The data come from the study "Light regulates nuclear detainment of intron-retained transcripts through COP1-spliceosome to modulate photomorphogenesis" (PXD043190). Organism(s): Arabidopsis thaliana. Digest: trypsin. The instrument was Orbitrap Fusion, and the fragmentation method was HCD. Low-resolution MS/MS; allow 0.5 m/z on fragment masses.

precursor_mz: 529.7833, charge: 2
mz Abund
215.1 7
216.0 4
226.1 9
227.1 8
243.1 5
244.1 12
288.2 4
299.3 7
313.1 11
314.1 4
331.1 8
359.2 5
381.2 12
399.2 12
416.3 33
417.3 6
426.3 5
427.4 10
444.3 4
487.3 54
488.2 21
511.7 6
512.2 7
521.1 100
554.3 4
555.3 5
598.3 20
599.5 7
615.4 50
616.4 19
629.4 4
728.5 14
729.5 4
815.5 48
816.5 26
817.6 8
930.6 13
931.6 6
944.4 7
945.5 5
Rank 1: QDSLQAGALR
Probability: 0.99
PTMs: none
Molecular formula: C43H75N15O16
Mass error: +0.4 ppm
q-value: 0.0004
Specificity: one end was not made by the enzyme
Fragment matches: p-18(2+) 521.1 | y5 487.3 | y6 615.4 | y8 815.5 | y4 416.3 | y8+i 816.5 | y5+i 488.2 | y6-17 598.3 | y6+i 616.4 | y7 728.5 | y9 930.6 | b2 244.1 | y4-17 or y8-18(2+) 399.2 | b3-18 313.1 | b2-18 226.1 | b3 331.1 | y6-17+i 599.5 | y9+i 931.6 | y4+i 417.3 | b4-18 426.3 | y3 359.2 | b5-17 555.3 | y2 288.2 | b5-18 554.3 | y7+i 729.5 | b4 444.3